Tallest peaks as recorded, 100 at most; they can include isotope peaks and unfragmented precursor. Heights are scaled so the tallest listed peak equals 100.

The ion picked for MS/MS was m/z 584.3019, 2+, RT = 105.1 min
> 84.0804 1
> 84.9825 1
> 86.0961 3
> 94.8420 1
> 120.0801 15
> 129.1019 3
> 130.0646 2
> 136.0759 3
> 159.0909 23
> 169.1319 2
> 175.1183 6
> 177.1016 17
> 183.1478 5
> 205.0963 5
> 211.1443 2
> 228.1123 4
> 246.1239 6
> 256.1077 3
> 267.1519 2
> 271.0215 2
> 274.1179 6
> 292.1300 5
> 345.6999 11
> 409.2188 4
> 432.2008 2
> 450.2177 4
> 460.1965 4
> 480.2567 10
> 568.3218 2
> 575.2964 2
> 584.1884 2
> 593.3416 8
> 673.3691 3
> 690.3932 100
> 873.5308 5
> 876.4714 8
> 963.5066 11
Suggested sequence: GFSWPIAAYR
Probability correct: 99%
PTMs: none; Chemical formula: C57H78N14O13; Theoretical neutral mass: 1166.5873 Da; Bond coverage: 7 of 9; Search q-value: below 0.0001; Neutral mass: 1166.589 Da; Order not fixed by the main ion series: G1-F2, A8-Y9
Peak annotations:
  175.1183 y1
  409.2188 y3
  480.2567 y4
  593.3416 y5
  690.3932 y6
  345.6999 y6^2
  876.4714 y7
  963.5066 y8
  205.0963 b2
  292.1300 b3
  673.3691 y6-NH3
  274.1179 b3-H2O
  460.1965 b4-H2O
  177.1016 a2
  575.2964 p-H2O^2
  183.1478 internal PI-CO
  211.1443 internal PI
  86.0961 imm(L/I)
  120.0801 imm(F)
  136.0759 imm(Y)
  159.0909 imm(W)

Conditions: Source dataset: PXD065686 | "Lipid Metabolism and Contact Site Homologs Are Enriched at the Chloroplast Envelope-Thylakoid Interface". This sample is of Lathyrus oleraceus origin. enzyme=trypsin. The instrument used was Orbitrap Eclipse.